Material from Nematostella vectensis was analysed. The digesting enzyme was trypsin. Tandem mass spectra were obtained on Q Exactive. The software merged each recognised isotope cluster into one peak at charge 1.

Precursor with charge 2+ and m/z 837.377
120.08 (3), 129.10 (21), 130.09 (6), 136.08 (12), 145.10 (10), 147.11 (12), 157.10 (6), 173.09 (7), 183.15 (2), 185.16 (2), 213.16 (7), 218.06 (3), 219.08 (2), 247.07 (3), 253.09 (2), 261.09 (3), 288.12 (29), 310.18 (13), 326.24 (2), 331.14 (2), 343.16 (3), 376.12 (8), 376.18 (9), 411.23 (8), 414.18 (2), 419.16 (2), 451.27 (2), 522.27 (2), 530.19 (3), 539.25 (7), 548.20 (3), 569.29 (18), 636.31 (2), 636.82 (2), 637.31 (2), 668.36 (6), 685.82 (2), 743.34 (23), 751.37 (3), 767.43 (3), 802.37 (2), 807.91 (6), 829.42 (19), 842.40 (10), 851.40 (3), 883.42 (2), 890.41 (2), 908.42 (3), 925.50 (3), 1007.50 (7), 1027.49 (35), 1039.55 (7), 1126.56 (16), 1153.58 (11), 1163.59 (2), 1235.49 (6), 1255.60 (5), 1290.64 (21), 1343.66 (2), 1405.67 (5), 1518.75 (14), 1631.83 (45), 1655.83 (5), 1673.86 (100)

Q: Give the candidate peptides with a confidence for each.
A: TADMEVGQVGFYNDK
Assignment confidence: 99%

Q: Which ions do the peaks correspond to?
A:
  147.11 y1
  376.18 y3
  539.25 y4
  743.34 y6
  842.40 y7
  1027.49 y9
  1126.56 y10
  1255.60 y11
  173.09 b2
  288.12 b3
  419.16 b4
  548.20 b5
  129.10 y1-H2O
  130.09 y1-NH3
  530.19 b5-H2O
  145.10 a2
  376.12 internal DME
  120.08 Imm-F
  136.08 Imm-Y